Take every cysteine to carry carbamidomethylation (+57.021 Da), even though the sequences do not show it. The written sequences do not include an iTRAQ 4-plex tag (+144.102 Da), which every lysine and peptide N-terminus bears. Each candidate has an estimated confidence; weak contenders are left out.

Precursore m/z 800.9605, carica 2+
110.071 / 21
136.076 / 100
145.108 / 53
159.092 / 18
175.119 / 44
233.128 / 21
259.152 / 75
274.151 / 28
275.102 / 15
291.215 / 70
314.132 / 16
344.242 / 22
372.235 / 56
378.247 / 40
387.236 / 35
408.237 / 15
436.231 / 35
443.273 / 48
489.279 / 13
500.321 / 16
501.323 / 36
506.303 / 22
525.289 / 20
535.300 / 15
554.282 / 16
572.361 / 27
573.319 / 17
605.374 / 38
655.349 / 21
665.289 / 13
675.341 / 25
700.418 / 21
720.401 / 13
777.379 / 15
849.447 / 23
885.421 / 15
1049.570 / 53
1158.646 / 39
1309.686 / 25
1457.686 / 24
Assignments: 291.215 y_1, 378.247 y_2, 506.303 y_3, 605.374 y_4, 720.401 y_5, 849.447 y_6, 1158.646 y_9, 259.152 b_1, 372.235 b_2, 443.273 b_3, 489.279 y_3-NH3, 344.242 a_2, 554.282 int PLVED, 145.108 cleaved tag
Candidates, best first:
1) NLAPLVEDVQSK	99%
Modifications: only the fixed ones
Calculated monoisotopic mass: 1599.9076 Da
Backbone bonds with an ion: 9 of 11
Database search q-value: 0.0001
Source protein: Apolipoprotein A-IV (Apoa4, P06728)
Location: 266-277

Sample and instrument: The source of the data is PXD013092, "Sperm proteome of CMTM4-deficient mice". The origin of the sample is Mus musculus. Protein digestion was performed with trypsin. These spectra were measured on Q Exactive.